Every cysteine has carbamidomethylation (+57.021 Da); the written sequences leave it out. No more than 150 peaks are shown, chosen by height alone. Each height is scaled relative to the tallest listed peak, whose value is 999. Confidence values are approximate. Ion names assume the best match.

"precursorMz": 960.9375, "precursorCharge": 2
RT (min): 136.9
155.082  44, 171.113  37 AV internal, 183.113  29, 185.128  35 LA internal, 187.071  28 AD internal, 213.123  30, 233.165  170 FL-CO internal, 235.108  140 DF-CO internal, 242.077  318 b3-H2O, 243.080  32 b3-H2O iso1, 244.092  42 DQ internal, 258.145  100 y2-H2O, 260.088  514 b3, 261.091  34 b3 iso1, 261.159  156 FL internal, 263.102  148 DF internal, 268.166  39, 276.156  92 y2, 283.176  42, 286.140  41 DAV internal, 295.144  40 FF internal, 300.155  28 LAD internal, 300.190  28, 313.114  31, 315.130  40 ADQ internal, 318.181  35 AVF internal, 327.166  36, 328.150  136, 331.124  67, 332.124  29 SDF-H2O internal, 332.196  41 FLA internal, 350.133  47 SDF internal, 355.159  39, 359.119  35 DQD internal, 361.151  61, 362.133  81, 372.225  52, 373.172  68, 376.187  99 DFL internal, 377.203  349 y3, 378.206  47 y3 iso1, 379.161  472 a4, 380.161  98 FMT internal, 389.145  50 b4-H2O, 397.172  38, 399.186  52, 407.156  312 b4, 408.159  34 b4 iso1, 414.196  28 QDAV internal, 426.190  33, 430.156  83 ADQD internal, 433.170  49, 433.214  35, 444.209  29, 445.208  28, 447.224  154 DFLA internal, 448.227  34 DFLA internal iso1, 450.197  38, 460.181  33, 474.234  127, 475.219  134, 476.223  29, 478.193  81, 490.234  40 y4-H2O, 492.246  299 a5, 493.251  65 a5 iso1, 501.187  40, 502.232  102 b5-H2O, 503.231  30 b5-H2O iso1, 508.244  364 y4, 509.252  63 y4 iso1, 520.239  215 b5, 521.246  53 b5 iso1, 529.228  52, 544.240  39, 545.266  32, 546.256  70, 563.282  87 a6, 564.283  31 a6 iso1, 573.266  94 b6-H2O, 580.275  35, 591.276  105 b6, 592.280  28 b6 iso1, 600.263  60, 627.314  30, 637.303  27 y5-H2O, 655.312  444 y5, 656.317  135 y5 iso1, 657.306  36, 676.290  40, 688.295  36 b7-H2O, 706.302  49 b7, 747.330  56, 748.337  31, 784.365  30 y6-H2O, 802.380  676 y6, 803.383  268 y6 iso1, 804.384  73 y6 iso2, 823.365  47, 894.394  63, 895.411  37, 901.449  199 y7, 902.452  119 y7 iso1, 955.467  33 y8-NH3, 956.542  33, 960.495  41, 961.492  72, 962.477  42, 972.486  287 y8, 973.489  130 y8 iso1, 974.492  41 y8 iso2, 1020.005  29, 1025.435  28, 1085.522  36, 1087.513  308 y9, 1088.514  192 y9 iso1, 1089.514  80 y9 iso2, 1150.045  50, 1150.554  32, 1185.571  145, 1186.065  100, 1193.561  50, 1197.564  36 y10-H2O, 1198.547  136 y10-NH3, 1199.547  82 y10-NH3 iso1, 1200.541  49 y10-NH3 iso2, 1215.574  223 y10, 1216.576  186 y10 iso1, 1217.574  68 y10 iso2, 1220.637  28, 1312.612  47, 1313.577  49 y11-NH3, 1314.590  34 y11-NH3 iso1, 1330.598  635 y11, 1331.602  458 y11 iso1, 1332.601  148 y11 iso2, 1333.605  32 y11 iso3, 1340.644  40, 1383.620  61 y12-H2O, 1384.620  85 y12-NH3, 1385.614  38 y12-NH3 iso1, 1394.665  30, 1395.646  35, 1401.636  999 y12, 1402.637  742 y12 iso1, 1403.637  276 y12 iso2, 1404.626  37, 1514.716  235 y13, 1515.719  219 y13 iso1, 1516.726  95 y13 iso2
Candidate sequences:
1. GSDFLADQDAVFFMTEK (prob. 0.99)
Chemical formula: C86H125N19O29S; Theoretical neutral mass: 1919.8611 Da; Precursor mass error: -0.4 ppm; Explained intensity: 82%; Cleavages seen: 13 of 16; From protein: Succinate dehydrogenase flavoprotein subunit (frdA, O66855); Position in protein: 75-91; Measured neutral mass: 1919.860 Da; Order taken from the database: G1-D3, E16-K17

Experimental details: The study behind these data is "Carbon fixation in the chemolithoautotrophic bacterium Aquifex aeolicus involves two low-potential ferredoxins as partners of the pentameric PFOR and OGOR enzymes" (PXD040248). The biological source of the sample is Aquifex aeolicus. The sample: strain: VF5; material: cells; medium: SME mineral medium with thiosulfate under H2/CO2; time: late exponential phase; extract: total protein extract (5% SDS), S-Trap digestion. Digest: trypsin. The instrument was Q Exactive, and the fragmentation method was HCD.